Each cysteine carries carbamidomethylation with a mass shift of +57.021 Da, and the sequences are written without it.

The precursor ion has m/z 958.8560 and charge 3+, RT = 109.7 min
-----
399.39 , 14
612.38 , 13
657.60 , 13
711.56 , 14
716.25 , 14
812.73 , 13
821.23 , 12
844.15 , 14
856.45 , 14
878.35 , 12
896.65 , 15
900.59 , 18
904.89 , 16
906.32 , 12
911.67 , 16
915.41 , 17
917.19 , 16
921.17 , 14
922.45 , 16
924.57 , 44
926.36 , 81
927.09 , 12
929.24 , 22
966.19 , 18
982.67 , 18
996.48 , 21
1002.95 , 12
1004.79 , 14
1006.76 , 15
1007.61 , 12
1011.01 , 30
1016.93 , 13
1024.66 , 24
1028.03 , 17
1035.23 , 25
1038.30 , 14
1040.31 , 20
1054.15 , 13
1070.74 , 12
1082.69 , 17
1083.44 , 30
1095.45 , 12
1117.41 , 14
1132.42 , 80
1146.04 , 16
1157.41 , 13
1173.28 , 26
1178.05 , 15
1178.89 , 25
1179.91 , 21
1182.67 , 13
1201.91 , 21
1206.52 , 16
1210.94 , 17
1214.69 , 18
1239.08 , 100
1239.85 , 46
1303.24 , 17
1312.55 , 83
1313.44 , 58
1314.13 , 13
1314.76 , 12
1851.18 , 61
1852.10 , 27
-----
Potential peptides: {"NHFGGVVSLIPIVLDGVKEWLSHTEK": "very likely, 90%"}
Modifications: none
Chemical formula: C133H208N34O37
Monoisotopic mass: 2873.5440 Da
Share of listed intensity explained: 44%
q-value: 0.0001
Protein match: Sperm acrosome associated 9 (SPACA9, A0A8V1AHR8)
Species: Gallus gallus
Stretches of unproven order: G4-V6, S8-L9, P11-I12, V13-D15, G16-E19, W20-K26
What each peak is: 399.39 -> b3, 612.38 -> b6, 657.60 -> y11(2+), 711.56 -> b7, 821.23 -> y14(2+), 900.59 -> y7, 911.67 -> b9, 917.19 -> y16-H2O(2+), 921.17 -> y25(3+), 926.36 -> y16(2+), 982.67 -> y17(2+), 1006.76 -> b10-H2O, 1007.61 -> b10-H2O+i, 1024.66 -> b10, 1082.69 -> y19(2+), 1132.42 -> y20(2+), 1239.08 -> y23(2+), 1312.55 -> y24(2+), 1851.18 -> y16, 1852.10 -> y16+i

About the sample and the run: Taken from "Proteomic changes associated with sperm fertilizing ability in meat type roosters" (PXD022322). Organism of origin: Gallus gallus. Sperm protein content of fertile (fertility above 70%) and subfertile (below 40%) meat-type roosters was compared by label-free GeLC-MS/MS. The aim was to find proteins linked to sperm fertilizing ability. Cleavage enzyme: trypsin. Measurements were performed with LTQ Orbitrap Velos as the instrument. Low-resolution MS/MS; allow 0.5 m/z on fragment masses.